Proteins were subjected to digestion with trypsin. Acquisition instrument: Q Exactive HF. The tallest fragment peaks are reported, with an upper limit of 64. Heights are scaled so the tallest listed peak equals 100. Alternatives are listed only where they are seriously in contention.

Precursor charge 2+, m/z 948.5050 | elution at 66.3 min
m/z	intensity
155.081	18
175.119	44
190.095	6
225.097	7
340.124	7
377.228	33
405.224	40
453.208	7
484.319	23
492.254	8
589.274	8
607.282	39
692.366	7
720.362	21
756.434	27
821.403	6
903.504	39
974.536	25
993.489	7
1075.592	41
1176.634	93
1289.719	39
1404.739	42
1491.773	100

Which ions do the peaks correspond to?
1491.77 y14; 1176.63 y11; 175.12 y1; 1404.74 y13; 1075.59 y10; 405.22 b4; 607.28 b6; 903.50 y8; 1289.72 y12; 377.23 a4; 756.43 y7; 974.54 y9; 484.32 y4; 720.36 b7; 155.08 b2; 492.25 b5; 589.27 b6-H2O; 692.37 a7; 993.49 b10; 225.10 int HS; 453.21 int IHSD; 340.12 int HSD; 821.40 b8

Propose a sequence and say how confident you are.
PGIHSDITTAFGNTPLVR 99%

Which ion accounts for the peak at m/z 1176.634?
That's y11 at m/z 1176.634, in other words the last 11 residues (TTAFGNTPLVR), charge 1+.

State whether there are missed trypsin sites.
The peptide contains none.